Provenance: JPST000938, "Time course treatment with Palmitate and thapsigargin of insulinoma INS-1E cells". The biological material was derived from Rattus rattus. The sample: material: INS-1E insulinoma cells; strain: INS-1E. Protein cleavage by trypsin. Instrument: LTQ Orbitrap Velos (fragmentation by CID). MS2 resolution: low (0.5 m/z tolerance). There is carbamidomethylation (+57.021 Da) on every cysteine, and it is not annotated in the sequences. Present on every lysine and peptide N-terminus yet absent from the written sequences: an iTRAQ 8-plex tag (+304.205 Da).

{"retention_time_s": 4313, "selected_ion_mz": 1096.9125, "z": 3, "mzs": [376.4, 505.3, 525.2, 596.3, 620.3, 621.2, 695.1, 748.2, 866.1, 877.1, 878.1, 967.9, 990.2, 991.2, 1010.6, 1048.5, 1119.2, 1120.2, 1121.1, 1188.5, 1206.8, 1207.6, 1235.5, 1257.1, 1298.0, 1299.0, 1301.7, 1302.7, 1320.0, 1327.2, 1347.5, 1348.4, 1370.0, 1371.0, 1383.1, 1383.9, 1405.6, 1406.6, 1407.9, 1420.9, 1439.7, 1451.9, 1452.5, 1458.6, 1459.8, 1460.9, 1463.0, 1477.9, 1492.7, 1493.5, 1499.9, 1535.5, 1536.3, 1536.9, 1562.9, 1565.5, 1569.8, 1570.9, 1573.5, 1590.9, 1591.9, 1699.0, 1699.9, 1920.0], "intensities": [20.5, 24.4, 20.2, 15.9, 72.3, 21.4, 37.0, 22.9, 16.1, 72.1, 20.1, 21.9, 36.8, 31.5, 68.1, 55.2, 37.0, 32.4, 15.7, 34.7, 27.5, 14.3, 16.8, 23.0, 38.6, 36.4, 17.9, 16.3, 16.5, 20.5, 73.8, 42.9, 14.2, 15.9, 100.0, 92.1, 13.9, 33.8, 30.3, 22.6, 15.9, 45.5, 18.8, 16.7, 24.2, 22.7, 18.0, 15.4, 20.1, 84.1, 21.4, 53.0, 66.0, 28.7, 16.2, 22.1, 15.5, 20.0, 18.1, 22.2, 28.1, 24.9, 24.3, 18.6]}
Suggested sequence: AEDQELESLSAIEAELEKVAHQLQ (confidence 99%)
Molecular formula: C128[13C]14H234N36[15N]2O50
Error: -5.8 ppm
Bonds covered: 12 of 23
Fragment assignments: 525.2 y4; 596.3 y5; 620.3 b3; 621.2 b3+i; 695.1 y6; 748.2 b4; 877.1 b5; 878.1 b5+i; 967.9 b21^3; 990.2 b6; 1010.6 b22^3; 1119.2 b7; 1120.2 b7+i; 1206.8 y19^2; 1298.0 b18^2; 1347.5 b19^2; 1383.1 b20^2; 1406.6 b10; 1569.8 y11